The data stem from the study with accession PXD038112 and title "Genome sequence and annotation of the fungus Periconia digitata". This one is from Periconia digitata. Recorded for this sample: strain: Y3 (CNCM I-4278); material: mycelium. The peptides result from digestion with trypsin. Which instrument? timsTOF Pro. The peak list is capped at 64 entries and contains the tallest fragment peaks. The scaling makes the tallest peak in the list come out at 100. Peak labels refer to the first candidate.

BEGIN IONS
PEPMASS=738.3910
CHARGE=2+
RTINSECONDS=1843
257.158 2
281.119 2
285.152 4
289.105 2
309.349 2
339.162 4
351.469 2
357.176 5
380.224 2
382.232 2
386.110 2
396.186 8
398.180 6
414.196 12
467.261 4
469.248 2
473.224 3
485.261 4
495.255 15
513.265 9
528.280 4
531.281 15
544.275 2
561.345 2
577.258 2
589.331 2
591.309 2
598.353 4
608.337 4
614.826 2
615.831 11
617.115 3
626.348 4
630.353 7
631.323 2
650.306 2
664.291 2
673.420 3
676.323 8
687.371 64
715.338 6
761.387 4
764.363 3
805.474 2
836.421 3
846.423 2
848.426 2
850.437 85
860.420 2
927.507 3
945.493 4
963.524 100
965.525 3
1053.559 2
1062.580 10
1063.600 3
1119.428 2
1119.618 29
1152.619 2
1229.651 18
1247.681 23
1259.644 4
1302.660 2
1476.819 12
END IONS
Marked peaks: 285.152 (internal VQG); 339.162 (b3-H2O); 357.176 (b3); 396.186 (b4-H2O); 414.196 (b4); 495.255 (b5-H2O); 513.265 (b5); 531.281 (y4); 598.353 (a6); 608.337 (b6-H2O); 615.831 (y11-NH3²⁺); 626.348 (b6); 630.353 (y5); 687.371 (y6); 846.423 (b8); 850.437 (y7); 927.507 (b9-H2O); 945.493 (b9); 963.524 (y8); 1062.580 (y9); 1119.618 (y10); 1229.651 (y11-H2O); 1247.681 (y11)
Interpretation: EVQGVIYGVENLR, 99%
Modifications: none | Precursor mass error: -7.1 ppm | Explained intensity: 79% | From protein: Transfer RNA methyltransferase 82 (PDIGIT_LOCUS5200, A0A9W4XP49) | Residues: 477-489 | Species: Periconia digitata